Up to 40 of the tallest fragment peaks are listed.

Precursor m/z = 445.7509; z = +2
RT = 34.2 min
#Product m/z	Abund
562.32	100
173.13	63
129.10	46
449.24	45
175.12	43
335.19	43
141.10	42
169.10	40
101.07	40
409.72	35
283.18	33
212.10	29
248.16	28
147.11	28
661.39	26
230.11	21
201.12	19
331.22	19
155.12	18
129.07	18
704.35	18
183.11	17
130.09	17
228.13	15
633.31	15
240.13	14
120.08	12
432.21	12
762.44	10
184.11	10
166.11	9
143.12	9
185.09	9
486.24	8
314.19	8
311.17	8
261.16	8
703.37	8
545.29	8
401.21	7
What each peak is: 562.32 = y5 | 173.13 = int(TV-CO) | 129.10 = y1-H2O | 449.24 = y4 | 335.19 = y3 | 101.07 = a2 | 212.10 = b3-H2O | 248.16 = y2 | 147.11 = y1 | 661.39 = y6 | 230.11 = b3 | 201.12 = int(TV) | 129.07 = b2 | 183.11 = int(TV-H2O) | 130.09 = y1-NH3 | 228.13 = int(LN) | 432.21 = y4-NH3 | 762.44 = y7 | 311.17 = b4-H2O | 545.29 = y5-NH3
Plausible peptides:
#1 GATVLNSTK | 0.99
Explained intensity: 62%
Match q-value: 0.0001
Species: Fusobacterium nucleatum
Measured neutral mass: 889.487 Da
Residues the ladder does not order: G1-A2

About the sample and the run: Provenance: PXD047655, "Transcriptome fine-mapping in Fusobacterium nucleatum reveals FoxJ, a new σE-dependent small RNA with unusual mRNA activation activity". The sample material stems from Fusobacterium nucleatum subsp. nucleatum ATCC 23726. The sample: strain: ATCC 23726; material: cells; genome: NZ_CP028109.1. Digestion: trypsin. Instrument: Orbitrap Fusion, HCD.